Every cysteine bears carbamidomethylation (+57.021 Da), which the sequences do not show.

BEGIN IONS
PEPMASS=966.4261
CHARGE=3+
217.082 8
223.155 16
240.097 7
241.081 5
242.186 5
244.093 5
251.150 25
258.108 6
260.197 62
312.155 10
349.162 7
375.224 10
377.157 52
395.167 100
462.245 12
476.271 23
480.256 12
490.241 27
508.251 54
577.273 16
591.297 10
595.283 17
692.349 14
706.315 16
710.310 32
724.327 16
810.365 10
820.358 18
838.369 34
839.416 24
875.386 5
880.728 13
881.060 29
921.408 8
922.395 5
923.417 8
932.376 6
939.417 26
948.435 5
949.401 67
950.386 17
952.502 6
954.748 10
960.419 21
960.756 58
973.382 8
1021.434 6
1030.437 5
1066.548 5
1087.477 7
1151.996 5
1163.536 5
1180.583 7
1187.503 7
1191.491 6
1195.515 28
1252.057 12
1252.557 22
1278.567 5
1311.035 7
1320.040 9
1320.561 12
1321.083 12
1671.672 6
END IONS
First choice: EQHLSENEPVDTNSDNNLFTDTDLK plus a sodium ion in place of a proton (+21.982 Da), site not determined
Estimated confidence: fairly high
Runners-up: nothing close
Protein: Nibrin (NBN, O60934); Residues: 505-529; Neutral mass: 2896.256 Da
What each peak is:
217.082 internal SE
223.155 internal HL-CO
240.097 b2-H2O
241.081 b2-NH3
242.186 y2-H2O
244.093 internal EN
251.150 internal HL
258.108 b2
260.197 y2
312.155 internal PVD
375.224 y3
377.157 b3-H2O
395.167 b3
476.271 y4
480.256 a4
490.241 b4-H2O
508.251 b4
577.273 b5-H2O
591.297 y5
595.283 b5
692.349 y6
706.315 b6-H2O
724.327 b6
810.365 y14²⁺
820.358 b7-H2O
838.369 b7
839.416 y7
880.728 y23³⁺
881.060 y23³⁺ M+1
923.417 y24³⁺
949.401 b8-H2O
950.386 b8-NH3
952.502 y8
960.419 p-H2O³⁺
960.756 p-NH3³⁺
1066.548 y9
1087.477 y19²⁺
1151.996 y20²⁺
1163.536 b10
1180.583 y10
1195.515 y21²⁺
1252.057 y22²⁺
1252.557 y22²⁺ M+1
1278.567 b11
1311.035 b23-NH3²⁺

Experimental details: Taxonomy: Homo sapiens. Digest: trypsin. Instrument | Orbitrap Exploris 480. Charge deconvolution was applied to those fragments whose charge was readable.